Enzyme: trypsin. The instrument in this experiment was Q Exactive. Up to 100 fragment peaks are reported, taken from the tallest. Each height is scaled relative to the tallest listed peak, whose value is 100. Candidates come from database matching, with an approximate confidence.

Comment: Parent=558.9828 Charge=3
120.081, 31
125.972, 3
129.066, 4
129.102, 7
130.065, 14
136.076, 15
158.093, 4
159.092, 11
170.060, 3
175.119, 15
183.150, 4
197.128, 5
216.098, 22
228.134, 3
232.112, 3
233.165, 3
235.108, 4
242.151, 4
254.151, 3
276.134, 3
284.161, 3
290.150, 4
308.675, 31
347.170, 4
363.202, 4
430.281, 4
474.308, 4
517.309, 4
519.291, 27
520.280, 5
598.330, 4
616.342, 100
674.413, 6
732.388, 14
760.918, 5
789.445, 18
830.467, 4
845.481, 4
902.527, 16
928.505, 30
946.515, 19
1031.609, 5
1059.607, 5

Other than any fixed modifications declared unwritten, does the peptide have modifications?
No modification to report.

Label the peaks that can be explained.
{"616.342": "y_6", "308.675": "y_6++", "120.081": "imm(F)", "928.505": "b_7-H2O", "519.291": "y_5", "946.515": "b_7", "175.119": "y_1", "732.388": "b_5", "159.092": "imm(W)", "1059.607": "b_8", "1031.609": "a_8", "845.481": "b_6", "598.330": "y_6-H2O", "830.467": "y_8", "158.093": "y_1-NH3", "363.202": "y_3", "254.151": "int. PGV"}

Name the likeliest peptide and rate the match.
1. LREWFLTLPGVTSR, probability 0.99

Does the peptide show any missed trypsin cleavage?
Uncut after R2; total 1.

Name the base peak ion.
The annotation at m/z 616.342 is y_6, which stands for the last 6 residues (PGVTSR), charge 1+.

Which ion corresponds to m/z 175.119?
mz=175.119; ion=y_1; description=the last residue (R), charge 1+

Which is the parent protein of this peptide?
Lipoprotein (Pden_0431, A1AZ51), residues 167 to 180.